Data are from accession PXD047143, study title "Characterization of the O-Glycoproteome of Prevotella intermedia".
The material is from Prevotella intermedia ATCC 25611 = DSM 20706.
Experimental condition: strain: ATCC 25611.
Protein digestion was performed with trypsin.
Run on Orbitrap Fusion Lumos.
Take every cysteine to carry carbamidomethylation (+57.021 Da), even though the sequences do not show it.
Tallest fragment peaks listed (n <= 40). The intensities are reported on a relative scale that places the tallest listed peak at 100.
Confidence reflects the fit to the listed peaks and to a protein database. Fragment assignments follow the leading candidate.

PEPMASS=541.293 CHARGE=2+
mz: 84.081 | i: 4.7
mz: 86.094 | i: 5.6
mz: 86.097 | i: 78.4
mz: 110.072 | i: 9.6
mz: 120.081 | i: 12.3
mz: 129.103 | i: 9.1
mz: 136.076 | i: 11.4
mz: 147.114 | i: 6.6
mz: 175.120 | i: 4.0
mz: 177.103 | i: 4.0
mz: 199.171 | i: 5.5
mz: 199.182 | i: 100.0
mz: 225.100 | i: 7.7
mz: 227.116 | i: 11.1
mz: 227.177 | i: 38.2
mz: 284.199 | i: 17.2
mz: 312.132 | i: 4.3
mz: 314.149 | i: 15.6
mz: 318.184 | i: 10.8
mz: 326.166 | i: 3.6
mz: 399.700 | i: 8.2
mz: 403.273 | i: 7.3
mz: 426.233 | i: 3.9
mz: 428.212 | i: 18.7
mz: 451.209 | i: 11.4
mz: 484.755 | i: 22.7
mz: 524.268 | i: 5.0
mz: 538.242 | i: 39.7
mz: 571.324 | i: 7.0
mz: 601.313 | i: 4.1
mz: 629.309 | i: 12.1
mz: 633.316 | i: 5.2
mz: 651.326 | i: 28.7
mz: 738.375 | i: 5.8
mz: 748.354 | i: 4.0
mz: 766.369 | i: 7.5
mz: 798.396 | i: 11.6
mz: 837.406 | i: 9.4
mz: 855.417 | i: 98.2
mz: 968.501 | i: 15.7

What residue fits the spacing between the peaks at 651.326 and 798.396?
A gap of 147.070 fits phenylalanine (F), residue mass 147.068.

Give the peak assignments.
227.116	y2
314.149	y3
451.209	y4
538.242	y5
651.326	y6
326.166	y6²⁺
798.396	y7
399.700	y7²⁺
855.417	y8
428.212	y8²⁺
968.501	y9
484.755	y9²⁺
227.177	b2
284.199	b3
633.316	y6-H2O
837.406	y8-H2O
199.182	a2
225.100	internal SH
312.132	internal SHS
318.184	internal LGF
86.097	L/I immonium
110.072	H immonium
120.081	F immonium

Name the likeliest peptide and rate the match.
LLGFISHSHA (99%)

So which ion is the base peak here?
The identity of the m/z 199.182 peak is a2: the first 2 residues (LL), charge 1+, minus CO.

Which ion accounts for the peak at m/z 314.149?
Identity of m/z 314.149: y3 - the last 3 residues (SHA), charge 1+.

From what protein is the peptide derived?
Glycosyl transferase family 2 (CTM50_00665, A0A2D3N8Q7), residues 288 to 297; number of other genes with the same peptide: 12.

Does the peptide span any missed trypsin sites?
Zero missed sites.